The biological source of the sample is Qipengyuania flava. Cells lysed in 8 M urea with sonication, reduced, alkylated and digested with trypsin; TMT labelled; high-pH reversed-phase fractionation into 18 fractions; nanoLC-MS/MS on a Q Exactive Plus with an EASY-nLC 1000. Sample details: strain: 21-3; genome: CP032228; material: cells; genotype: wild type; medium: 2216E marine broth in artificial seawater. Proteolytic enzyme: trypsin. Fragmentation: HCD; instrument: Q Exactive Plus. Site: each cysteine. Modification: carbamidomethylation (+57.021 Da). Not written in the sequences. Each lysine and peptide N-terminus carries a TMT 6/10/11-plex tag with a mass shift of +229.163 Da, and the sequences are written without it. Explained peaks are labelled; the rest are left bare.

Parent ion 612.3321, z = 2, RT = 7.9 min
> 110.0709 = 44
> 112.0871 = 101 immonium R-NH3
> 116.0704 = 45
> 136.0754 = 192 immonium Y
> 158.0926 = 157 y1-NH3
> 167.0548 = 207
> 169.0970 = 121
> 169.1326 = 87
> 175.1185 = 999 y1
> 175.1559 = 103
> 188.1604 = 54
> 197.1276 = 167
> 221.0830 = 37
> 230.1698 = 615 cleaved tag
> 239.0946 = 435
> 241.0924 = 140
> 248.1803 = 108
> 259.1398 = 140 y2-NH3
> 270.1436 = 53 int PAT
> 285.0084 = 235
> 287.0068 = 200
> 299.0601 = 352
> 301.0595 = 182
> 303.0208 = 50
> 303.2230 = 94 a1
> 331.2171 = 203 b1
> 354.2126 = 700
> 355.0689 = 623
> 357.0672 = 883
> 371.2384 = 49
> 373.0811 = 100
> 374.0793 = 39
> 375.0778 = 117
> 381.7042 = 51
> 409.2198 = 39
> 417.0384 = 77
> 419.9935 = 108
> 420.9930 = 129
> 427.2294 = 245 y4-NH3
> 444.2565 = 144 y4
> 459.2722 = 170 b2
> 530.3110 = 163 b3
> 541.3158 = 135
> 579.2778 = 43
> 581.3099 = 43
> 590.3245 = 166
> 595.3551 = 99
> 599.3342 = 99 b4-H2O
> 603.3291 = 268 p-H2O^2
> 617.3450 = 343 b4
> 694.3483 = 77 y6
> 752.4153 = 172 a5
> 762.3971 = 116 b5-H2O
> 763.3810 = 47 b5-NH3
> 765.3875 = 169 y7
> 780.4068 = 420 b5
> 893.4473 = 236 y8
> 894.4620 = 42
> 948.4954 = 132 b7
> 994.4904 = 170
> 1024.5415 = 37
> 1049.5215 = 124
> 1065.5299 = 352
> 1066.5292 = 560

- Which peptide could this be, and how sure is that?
    TQASYPATR (secure, 99%)

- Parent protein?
  Delta-aminolevulinic acid dehydratase (EKJ_03440, A0A3T1CEV7), residues 2 to 10 (shared; other genes: 1).

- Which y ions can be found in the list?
  y1, y4, y6, y7 and y8.

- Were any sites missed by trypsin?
  The peptide contains none.